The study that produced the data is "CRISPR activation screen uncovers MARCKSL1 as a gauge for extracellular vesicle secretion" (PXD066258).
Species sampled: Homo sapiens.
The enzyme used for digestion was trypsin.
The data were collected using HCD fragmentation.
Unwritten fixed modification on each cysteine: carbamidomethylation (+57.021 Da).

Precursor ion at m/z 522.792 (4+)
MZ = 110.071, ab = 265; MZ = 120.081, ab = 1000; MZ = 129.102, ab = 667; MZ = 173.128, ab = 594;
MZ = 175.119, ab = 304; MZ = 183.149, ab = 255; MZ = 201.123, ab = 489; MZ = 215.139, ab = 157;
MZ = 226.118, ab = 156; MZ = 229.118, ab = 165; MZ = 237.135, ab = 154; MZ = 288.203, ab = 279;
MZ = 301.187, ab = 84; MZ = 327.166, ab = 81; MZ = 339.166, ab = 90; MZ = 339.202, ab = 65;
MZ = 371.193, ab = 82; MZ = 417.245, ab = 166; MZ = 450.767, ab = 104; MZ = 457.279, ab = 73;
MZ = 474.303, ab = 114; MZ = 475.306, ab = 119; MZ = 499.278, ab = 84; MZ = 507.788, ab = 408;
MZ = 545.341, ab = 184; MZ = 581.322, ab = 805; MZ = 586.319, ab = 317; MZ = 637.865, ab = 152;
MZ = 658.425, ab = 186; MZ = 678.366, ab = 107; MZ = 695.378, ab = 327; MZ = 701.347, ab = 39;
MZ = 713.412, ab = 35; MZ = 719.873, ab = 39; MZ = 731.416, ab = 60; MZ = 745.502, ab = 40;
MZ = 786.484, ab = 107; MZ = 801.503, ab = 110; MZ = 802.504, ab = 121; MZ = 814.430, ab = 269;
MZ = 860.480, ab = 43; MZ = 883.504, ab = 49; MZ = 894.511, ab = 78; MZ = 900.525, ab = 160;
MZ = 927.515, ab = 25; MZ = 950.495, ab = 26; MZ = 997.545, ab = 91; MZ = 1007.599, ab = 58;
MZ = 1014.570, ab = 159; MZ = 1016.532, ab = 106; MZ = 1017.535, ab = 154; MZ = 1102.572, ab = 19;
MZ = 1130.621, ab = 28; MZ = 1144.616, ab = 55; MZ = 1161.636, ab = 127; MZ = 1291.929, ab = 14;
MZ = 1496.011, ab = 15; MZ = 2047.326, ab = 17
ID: SKLQEIDIFNNQLKELR (high) or KSLQEIDIFNNQLKELR (very low)
Two adjacent residues could be the other way round.
Intensity explained: 61%
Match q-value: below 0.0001
Protein match: Intersectin-1 (ITSN1, Q15811)
Measured neutral mass: 2087.139 Da
Order taken from the database: S1-Q4
Peak assignments for the leading candidate: 175.119: y1, 288.203: y2, 417.245: y3, 545.341: y4, 658.425: y5, 786.484: y6, 900.525: y7, 450.767: y7 2+, 1014.570: y8, 507.788: y8 2+, 1161.636: y9, 581.322: y9 2+, 637.865: y10 2+, 695.378: y11 2+, 457.279: b4, 586.319: b5, 814.430: b7, 927.515: b8, 883.504: y7-NH3, 997.545: y8-NH3, 499.278: y8-NH3 2+, 1144.616: y9-NH3, 201.123: int. ID-CO, 229.118: int. ID, 371.193: int. LQE, 120.081: imm F